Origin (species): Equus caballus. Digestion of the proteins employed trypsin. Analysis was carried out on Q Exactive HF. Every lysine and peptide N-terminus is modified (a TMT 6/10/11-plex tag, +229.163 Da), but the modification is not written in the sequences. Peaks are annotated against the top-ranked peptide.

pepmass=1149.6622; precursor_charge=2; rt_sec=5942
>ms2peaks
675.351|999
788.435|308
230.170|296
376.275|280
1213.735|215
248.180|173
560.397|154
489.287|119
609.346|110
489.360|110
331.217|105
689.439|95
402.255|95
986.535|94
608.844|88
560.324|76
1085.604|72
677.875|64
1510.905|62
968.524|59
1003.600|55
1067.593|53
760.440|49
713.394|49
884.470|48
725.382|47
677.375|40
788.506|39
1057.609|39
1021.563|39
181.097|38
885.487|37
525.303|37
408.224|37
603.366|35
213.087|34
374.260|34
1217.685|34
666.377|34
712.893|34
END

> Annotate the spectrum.
230.17 (cleaved tag) | 331.22 (b1) | 374.26 (a2) | 376.28 (y1) | 402.26 (b2) | 489.29 (b3) | 489.36 (y2) | 525.30 (internal PLGSAV) | 560.32 (b4) | 560.40 (y3) | 675.35 (b5) | 689.44 (y4) | 760.44 (a6) | 788.44 (b6) | 788.51 (y5) | 885.49 (b7) | 968.52 (b8-18) | 986.54 (b8) | 1003.60 (y8) | 1057.61 (a9) | 1067.59 (b9-18) | 1085.60 (b9) | 1213.74 (y10) | 1510.91 (y13)

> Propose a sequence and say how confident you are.
TASADLPTVPLGSAVEAIK
Confidence in the match: firm

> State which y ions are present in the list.
y1, y2, y3, y4, y5, y8, y10 and y13.

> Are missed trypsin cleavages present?
Zero.